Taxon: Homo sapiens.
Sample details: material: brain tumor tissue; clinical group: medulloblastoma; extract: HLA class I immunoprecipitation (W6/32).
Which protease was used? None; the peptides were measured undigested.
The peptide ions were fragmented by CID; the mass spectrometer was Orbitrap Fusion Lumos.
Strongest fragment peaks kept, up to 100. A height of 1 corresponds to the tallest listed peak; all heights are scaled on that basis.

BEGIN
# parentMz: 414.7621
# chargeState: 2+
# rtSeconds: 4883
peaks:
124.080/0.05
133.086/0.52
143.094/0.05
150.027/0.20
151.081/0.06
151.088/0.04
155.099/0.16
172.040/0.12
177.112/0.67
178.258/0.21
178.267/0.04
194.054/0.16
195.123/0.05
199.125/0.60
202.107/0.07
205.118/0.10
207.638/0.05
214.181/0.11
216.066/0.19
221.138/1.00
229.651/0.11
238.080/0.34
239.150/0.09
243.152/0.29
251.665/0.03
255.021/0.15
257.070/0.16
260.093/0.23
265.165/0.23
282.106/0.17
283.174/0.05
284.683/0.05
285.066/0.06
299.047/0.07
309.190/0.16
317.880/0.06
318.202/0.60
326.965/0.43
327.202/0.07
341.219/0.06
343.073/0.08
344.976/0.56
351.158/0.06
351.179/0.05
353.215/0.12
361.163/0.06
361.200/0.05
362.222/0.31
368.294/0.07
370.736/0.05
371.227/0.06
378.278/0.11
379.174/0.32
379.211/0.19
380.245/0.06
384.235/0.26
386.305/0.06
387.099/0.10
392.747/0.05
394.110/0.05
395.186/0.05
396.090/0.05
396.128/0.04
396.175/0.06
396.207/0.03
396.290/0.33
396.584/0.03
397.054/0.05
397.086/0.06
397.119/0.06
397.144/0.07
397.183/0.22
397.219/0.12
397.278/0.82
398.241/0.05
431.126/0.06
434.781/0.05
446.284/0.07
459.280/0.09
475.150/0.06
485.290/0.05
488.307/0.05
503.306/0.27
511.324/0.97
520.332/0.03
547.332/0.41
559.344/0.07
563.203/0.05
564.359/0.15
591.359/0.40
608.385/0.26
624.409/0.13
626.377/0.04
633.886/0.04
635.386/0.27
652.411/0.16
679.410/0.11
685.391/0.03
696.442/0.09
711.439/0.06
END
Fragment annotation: 205.118 y2, 318.202 y3, 341.219 b4, 398.241 b5, 488.307 y5, 511.324 b6, 559.344 y6, 624.409 b7, 711.439 b8
Suggested sequence: GLVAGLISV
Posterior probability: 0.90
Modified residues: none; Elemental formula: C38H69N9O11; Calculated mass: 827.5117 Da; Organism: Homo sapiens; Neutral mass: 827.510 Da